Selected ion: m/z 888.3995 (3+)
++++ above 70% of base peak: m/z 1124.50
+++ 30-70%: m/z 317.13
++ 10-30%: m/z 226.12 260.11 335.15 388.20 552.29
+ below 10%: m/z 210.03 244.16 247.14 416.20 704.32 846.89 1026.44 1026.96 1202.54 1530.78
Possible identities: {"VC(cam)GVPVDEDGLDC(cam)GRLEQLTDC(cam)R": 0.90}
Modifications: carbamidomethylation on C2, carbamidomethylation on C13 and carbamidomethylation on C22; Theoretical neutral mass: 2662.1785 Da; Error: -0.7 ppm; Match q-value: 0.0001; Source protein: Transcriptional regulator, GntR family (PP_5342, Q88C41); Location: 256-278; Organism: Pseudomonas putida; Observed mass: 2662.177 Da; Order taken from the database: V1-C2, P5-V6, D7-D9, G10-D12, C13-D21, C22-R23
Annotation: 335.15 = y2 | 704.32 = y11²⁺ | 846.89 = y14²⁺ | 1026.44 = y17²⁺ | 1124.50 = y19²⁺ | 1202.54 = y21²⁺ | 260.11 = b2 | 317.13 = b3 | 416.20 = b4 | 388.20 = a4

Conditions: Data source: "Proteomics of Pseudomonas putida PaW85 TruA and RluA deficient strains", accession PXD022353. The sample under study is from Pseudomonas putida KT2440. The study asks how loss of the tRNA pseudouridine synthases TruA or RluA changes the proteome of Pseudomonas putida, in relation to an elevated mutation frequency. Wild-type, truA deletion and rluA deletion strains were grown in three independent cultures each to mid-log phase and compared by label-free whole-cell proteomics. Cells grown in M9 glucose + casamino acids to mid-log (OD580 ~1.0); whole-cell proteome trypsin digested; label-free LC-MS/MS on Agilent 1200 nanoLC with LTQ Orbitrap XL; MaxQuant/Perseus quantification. The sample: strain: PaW85 (KT2440 isogenic); material: whole cells; genotype: wild type; medium: M9 glucose + casamino acids; time: mid-log phase. Cleavage enzyme: trypsin. Instrument | LTQ Orbitrap XL.